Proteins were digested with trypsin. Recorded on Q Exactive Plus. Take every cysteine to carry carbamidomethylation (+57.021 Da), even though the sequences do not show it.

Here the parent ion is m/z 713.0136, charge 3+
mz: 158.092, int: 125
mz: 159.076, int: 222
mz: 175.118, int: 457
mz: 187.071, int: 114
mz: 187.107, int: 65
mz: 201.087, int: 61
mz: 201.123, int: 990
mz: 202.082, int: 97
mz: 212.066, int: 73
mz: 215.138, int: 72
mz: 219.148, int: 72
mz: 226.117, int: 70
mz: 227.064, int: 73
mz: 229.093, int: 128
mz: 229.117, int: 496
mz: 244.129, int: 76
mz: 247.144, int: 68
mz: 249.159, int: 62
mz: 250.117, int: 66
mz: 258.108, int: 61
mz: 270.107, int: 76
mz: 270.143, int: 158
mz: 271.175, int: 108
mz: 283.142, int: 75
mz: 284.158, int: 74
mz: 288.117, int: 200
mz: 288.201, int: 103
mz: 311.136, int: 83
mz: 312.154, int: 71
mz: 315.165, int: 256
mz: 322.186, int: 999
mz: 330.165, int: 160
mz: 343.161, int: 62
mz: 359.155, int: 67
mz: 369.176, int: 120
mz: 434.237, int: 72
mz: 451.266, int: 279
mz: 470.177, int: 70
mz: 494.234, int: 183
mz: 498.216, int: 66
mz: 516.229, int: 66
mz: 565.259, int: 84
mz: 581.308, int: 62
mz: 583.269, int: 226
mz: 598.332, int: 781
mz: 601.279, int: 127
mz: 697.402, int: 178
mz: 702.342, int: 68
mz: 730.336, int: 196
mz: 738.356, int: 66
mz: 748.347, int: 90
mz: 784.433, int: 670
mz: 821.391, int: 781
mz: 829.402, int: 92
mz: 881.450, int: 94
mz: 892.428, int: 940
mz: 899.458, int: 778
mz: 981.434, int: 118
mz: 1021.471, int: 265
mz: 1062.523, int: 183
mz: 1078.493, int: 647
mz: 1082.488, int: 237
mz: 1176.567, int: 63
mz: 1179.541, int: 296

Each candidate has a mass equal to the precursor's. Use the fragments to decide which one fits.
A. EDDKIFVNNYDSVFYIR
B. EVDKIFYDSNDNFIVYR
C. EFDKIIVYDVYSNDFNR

Option A.

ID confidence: 99%
Assigned peaks: 158.092 -> y1-NH3 | 175.118 -> y1 | 227.064 -> b2-H2O | 271.175 -> y2-NH3 | 288.201 -> y2 | 359.155 -> int(DDK) | 434.237 -> y3-NH3 | 451.266 -> y3 | 581.308 -> y4-NH3 | 583.269 -> b5-H2O | 598.332 -> y4 | 601.279 -> b5 | 697.402 -> y5 | 730.336 -> b6-H2O | 748.347 -> b6 | 784.433 -> y6 | 829.402 -> b7-H2O | 881.450 -> y7-H2O | 899.458 -> y7 | 1062.523 -> y8 | 1176.567 -> y9